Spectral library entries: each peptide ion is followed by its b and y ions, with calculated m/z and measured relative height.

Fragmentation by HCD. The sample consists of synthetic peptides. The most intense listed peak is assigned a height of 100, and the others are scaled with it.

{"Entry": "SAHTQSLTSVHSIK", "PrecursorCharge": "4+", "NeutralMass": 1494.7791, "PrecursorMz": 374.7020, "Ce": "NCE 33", "msms": [[147.113, 100, "y1"], [159.076, 19, "b2"], [242.648, 28, "y4²⁺"], [260.197, 18, "y2"], [292.182, 17, "y5²⁺"], [296.135, 56, "b3"], [335.698, 33, "y6²⁺"], [347.229, 62, "y3"], [386.222, 45, "y7²⁺"], [397.183, 25, "b4"], [484.288, 87, "y4"], [525.242, 20, "b5"], [583.356, 42, "y5"], [612.274, 23, "b6"], [670.388, 78, "y6"], [771.436, 54, "y7"]]}

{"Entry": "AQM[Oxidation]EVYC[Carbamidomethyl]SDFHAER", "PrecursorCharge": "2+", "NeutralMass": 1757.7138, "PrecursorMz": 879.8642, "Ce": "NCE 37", "msms": [[175.119, 27, "y1"], [200.103, 41, "b2"], [304.162, 9, "y2"], [347.138, 17, "b3"], [375.199, 19, "y3"], [476.181, 12, "b4"], [512.258, 17, "y4"], [575.249, 6, "b5"], [659.326, 65, "y5"], [774.353, 12, "y6"], [844.346, 4, "y13²⁺"], [861.385, 28, "y7"], [1021.416, 52, "y8"], [1184.479, 100, "y9"], [1283.547, 34, "y10"], [1412.590, 18, "y11"]]}

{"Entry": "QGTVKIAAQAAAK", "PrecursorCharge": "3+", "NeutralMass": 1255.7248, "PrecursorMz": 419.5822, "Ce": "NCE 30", "msms": [[147.113, 85, "y1"], [186.087, 3, "b2"], [218.150, 46, "y2"], [244.645, 4, "y5²⁺"], [289.187, 49, "y3"], [360.224, 75, "y4"], [386.203, 5, "b4"], [436.272, 15, "y9²⁺"], [488.283, 33, "y5"], [559.320, 67, "y6"], [630.357, 100, "y7"], [743.441, 33, "y8"], [769.457, 7, "b8"], [871.536, 6, "y9"]]}

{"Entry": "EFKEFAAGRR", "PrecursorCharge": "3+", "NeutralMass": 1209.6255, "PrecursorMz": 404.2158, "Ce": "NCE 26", "msms": [[166.114, 1, "y2²⁺"], [175.119, 12, "y1"], [194.624, 2, "y3²⁺"], [230.143, 7, "y4²⁺"], [265.662, 14, "y5²⁺"], [277.118, 4, "b2"], [331.220, 1, "y2"], [339.196, 75, "y6²⁺"], [388.242, 3, "y3"], [403.717, 100, "y7²⁺"], [405.213, 1, "b3"], [467.764, 69, "y8²⁺"], [518.764, 4, "b9²⁺"], [530.316, 1, "y5"], [534.256, 1, "b4"], [541.299, 10, "y9²⁺"], [677.384, 1, "y6"], [806.427, 1, "y7"]]}

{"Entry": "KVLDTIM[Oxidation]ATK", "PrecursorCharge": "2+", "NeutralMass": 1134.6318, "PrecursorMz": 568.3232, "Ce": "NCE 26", "msms": [[147.113, 8, "y1"], [228.171, 16, "b2"], [248.160, 5, "y2"], [319.198, 5, "y3"], [341.255, 7, "b3"], [409.228, 2, "b7²⁺"], [444.747, 1, "b8²⁺"], [454.742, 1, "y8²⁺"], [456.282, 12, "b4"], [466.233, 6, "y4"], [495.270, 2, "b9²⁺"], [504.276, 1, "y9²⁺"], [557.329, 2, "b5"], [579.317, 5, "y5"], [670.413, 3, "b6"], [680.365, 19, "y6"], [795.392, 28, "y7"], [817.449, 4, "b7"], [888.486, 4, "b8"], [908.476, 100, "y8"], [989.534, 8, "b9"], [1007.544, 47, "y9"]]}

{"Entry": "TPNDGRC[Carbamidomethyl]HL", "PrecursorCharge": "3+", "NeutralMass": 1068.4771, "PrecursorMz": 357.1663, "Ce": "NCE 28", "msms": [[132.102, 25, "y1"], [321.661, 70, "y5²⁺"], [379.174, 27, "y6²⁺"], [428.178, 52, "b4"], [436.196, 61, "y7²⁺"], [484.722, 100, "y8²⁺"], [642.314, 24, "y5"], [757.341, 32, "y6"], [871.384, 71, "y7"]]}